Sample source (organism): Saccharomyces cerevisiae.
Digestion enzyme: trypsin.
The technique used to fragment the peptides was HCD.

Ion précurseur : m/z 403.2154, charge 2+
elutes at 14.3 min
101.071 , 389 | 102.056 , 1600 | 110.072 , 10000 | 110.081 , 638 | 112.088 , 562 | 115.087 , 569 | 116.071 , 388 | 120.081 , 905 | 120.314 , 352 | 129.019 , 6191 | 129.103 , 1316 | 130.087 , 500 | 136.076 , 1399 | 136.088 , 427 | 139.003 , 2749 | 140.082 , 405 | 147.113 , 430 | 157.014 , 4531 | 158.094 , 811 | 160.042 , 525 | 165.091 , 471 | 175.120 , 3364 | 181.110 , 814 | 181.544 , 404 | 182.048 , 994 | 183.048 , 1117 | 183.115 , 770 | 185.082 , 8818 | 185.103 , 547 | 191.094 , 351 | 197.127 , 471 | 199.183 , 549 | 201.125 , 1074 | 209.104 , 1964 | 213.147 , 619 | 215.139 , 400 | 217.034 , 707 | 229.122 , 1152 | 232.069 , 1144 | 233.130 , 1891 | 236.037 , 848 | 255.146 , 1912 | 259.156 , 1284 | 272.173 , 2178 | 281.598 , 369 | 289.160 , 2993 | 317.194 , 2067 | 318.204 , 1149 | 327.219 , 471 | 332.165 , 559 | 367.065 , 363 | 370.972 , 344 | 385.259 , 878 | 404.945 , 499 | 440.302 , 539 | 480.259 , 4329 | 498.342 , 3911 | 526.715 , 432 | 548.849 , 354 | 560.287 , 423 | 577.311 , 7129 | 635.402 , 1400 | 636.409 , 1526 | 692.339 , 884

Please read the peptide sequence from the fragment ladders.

With a charge of 2+, the precursor at m/z 403.2154 amounts to 804.416 Da as a neutral molecule.

The y ladder begins at 19.018 (water plus a proton) and is read from the C-terminus:
y1 175.120: +156.102 = R
y3 317.194: +142.074 = tentatively A + A
y4 480.259: +163.065 = Y
y5 577.311: +97.052 = P
y6 692.339: +115.028 = D
Last y ion to MH+: 113.08 = L/I

That gives LDPY<142.074>R; these steps do not settle the rest. L is written for L/I.

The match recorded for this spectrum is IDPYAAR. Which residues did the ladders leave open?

142.074: AA, 142.074 by calculation
Its calculated mass is 804.413 Da, and the precursor gives 804.416.

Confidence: almost certain
Marked peaks: 112.09 is immonium R-NH3 | 136.08 is immonium Y | 158.09 is y1-NH3 | 175.12 is y1 | 201.13 is a2 | 229.12 is b2 | 289.16 is y5(2+) | 317.19 is y3 | 332.17 is internal-PYA | 480.26 is y4 | 560.29 is y5-NH3 | 577.31 is y5 | 692.34 is y6